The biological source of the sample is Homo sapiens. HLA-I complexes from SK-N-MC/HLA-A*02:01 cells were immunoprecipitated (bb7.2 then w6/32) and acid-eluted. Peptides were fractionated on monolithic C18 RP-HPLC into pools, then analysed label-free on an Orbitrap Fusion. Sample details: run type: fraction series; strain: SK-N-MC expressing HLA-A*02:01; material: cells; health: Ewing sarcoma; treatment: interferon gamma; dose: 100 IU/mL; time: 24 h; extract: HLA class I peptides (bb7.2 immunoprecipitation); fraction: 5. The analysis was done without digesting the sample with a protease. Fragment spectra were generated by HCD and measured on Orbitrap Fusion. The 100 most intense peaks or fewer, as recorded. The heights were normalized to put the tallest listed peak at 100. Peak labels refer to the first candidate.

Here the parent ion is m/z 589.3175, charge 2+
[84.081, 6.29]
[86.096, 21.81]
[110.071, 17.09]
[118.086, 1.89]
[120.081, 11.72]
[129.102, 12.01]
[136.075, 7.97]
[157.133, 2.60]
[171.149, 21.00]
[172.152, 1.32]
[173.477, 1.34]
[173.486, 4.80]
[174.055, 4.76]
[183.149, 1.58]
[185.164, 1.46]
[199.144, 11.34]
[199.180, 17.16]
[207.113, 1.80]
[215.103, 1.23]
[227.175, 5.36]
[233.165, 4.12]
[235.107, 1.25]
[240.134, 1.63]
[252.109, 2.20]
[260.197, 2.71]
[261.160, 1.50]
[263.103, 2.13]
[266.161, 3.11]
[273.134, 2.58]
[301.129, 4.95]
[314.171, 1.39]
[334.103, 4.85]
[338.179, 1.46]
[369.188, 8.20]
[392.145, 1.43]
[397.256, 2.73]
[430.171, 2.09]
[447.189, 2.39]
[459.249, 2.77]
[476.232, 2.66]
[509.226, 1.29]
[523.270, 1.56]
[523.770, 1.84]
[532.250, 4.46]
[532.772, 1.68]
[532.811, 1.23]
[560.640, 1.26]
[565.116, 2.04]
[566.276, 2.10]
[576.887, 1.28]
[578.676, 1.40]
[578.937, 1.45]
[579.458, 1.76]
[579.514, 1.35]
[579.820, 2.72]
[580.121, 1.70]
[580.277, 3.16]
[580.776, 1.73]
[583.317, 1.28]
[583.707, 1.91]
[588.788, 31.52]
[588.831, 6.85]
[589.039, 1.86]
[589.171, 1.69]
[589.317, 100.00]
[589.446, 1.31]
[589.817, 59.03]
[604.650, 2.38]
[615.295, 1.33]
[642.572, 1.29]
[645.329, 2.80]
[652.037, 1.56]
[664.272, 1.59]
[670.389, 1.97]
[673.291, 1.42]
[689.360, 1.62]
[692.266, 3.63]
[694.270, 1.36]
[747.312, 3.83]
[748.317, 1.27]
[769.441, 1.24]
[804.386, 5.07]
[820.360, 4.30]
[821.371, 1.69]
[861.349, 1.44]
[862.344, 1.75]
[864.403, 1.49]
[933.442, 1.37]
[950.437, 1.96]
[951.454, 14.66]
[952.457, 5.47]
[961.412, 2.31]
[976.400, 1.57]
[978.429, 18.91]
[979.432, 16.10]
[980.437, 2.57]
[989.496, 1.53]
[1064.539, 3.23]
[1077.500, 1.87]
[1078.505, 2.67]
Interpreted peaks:
260.197  y2
397.256  y3
689.360  y5
804.386  y6
951.454  y7
476.232  y7(2+)
1064.539  y8
532.772  y8(2+)
227.175  b2
523.770  b8(2+)
933.442  y7-H2O
199.180  a2
589.317  parent(2+)
392.145  internal FDE
430.171  internal EYH
84.081  immonium K-NH3
86.096  immonium L/I
110.071  immonium H
120.081  immonium F
136.075  immonium Y
589.817  parent(2+) iso1
952.457  y7 iso1
Suggested sequence: LLFDEYHKL
Chance of being right: 99%
Calculated mass: 1176.6179 Da
Explained intensity: 52%
Bonds covered: 7 of 8
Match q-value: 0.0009
Protein: Maternal embryonic leucine zipper kinase (MELK, Q14680)
Precursor neutral mass: 1176.620 Da
Residues whose order the peaks leave open: E5-Y6